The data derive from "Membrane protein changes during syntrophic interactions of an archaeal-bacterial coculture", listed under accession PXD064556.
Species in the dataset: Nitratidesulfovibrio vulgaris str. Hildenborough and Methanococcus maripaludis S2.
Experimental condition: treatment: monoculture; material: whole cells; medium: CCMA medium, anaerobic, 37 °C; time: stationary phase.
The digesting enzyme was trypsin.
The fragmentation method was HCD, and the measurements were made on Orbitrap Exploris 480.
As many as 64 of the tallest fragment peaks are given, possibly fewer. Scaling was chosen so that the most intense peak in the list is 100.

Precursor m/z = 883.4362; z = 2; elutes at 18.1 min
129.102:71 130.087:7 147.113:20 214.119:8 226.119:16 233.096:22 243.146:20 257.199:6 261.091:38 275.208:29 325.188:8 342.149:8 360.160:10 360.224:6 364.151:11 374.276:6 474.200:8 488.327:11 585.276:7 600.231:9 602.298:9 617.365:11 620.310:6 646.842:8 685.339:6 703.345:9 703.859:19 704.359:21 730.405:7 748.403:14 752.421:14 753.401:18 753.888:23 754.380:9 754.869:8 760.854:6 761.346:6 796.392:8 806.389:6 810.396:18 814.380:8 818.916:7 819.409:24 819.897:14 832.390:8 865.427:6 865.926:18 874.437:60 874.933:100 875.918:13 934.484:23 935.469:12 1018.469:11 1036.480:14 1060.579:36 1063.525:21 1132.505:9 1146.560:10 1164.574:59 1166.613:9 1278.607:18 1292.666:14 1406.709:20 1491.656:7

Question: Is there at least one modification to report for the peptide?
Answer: No, none to report.

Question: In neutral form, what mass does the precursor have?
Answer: Mass (neutral) 1764.858 Da, computed as (m/z − 1.00728) × 2.

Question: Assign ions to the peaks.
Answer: 129.102 (y1-H2O) | 130.087 (y1-NH3) | 147.113 (y1) | 214.119 (int. VN) | 233.096 (a2) | 243.146 (int. NK) | 257.199 (y2-H2O) | 261.091 (b2) | 275.208 (y2) | 342.149 (b3-H2O) | 360.160 (b3) | 374.276 (y3) | 474.200 (b4) | 585.276 (b5-NH3) | 602.298 (b5) | 617.365 (y5) | 646.842 (y10^2) | 685.339 (b6-H2O) | 703.345 (b6) | 703.859 (y11^2) | 704.359 (y11^2 13C) | 748.403 (y6) | 753.401 (y12^2) | 814.380 (b7-H2O) | 818.916 (y13^2) | 832.390 (b7) | 874.437 (p-H2O^2) | 874.933 (p-H2O^2 13C) | 934.484 (y7) | 1018.469 (b8) | 1063.525 (y8) | 1146.560 (y9-H2O) | 1164.574 (y9) | 1292.666 (y10) | 1406.709 (y11) | 1491.656 (b12)

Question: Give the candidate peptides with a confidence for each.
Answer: EMVNKTEWMENVKK
Confidence: 99%
Alternative assignments: -

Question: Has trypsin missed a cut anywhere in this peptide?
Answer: Cleavage was missed after K5 and K13, for a total of 2.

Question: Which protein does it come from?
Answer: Acetolactate synthase (ilvB, Q6LZH8, Methanococcus maripaludis), residues 336 to 349.